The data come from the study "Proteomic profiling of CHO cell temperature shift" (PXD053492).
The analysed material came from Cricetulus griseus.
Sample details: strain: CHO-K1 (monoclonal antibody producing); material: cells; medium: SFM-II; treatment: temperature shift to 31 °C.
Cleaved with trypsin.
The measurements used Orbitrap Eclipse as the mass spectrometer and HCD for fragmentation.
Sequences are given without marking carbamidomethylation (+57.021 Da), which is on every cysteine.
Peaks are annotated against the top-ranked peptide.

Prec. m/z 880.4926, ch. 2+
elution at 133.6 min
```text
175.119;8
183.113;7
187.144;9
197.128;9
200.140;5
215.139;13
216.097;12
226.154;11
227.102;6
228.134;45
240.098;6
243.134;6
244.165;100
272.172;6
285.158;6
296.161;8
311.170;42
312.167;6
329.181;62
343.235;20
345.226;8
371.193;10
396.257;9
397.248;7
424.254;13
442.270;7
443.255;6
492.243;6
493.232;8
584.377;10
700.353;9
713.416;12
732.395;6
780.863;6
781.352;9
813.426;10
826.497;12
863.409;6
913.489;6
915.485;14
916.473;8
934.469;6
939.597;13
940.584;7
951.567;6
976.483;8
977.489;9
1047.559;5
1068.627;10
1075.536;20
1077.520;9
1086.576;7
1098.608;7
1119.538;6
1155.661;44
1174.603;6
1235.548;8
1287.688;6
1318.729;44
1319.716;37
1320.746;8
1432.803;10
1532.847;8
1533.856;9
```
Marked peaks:
y2	244.165
y3	343.235
y5	584.377
y6	713.416
y7	826.497
y8	939.597
y9	1068.627
y10	1155.661
y11	1318.729
y13	1532.847
b2	228.134
b3	329.181
b4	442.270
b8	934.469
b9	1047.559
y2-H2O	226.154
b3-H2O	311.170
b4-H2O	424.254
b8-H2O	916.473
a2	200.140
TL-CO internal	187.144
VP internal	197.128
TL internal	215.139
NT internal	216.097
EL internal	243.134
LEQ internal	371.193
NTLY internal	492.243
LYSE internal	493.232
y13 isotope	1533.856
Sequence: INTLYSELLEQLVPK 99%
Modifications: none
Elemental formula: C81H134N18O25
Theoretical neutral mass: 1758.9768 Da
Precursor error: -3.5 ppm
Intensity explained: 65%
Bond coverage: 11 of 14
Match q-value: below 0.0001
Measured neutral mass: 1758.971 Da
Residues whose order the peaks leave open: I1-N2, Q11-L12, P14-K15